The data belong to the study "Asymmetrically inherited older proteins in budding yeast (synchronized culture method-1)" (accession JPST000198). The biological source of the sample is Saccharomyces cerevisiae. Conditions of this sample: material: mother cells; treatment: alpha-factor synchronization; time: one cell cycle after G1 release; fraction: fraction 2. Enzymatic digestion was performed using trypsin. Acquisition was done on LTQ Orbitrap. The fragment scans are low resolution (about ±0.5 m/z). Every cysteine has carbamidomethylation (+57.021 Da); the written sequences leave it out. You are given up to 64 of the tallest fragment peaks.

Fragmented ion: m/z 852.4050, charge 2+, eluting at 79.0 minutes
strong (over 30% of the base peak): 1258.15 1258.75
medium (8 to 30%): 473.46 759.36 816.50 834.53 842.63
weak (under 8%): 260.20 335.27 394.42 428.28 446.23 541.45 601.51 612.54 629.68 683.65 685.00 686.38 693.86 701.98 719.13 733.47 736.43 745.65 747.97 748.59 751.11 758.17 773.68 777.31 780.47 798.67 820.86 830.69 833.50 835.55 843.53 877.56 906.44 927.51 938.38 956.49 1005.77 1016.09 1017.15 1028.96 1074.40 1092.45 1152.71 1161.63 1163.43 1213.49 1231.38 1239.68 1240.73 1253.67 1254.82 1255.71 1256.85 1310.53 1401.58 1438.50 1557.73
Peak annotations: y4 473.46; y5 601.51; y6 748.59; y7 877.56; y8 1005.77; y9 1152.71; y10 1239.68; y11(2+) 701.98; y12(2+) 745.65; b8 956.49; b12 1401.58; b8-H2O 938.38; b10-H2O 1213.49; y10+i 1240.73
Peptide matches:
* DVSYSFQEFQGIQR, 90%
Mods: none
Formula: C76H110N20O25
Monoisotopic mass: 1702.7951 Da
Explained intensity: 15%
Bond coverage: 10 of 13
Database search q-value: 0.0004
Protein match: Syntaxin PEP12 (PEP12, P32854)
Position in protein: 118-131
Taxon: Saccharomyces cerevisiae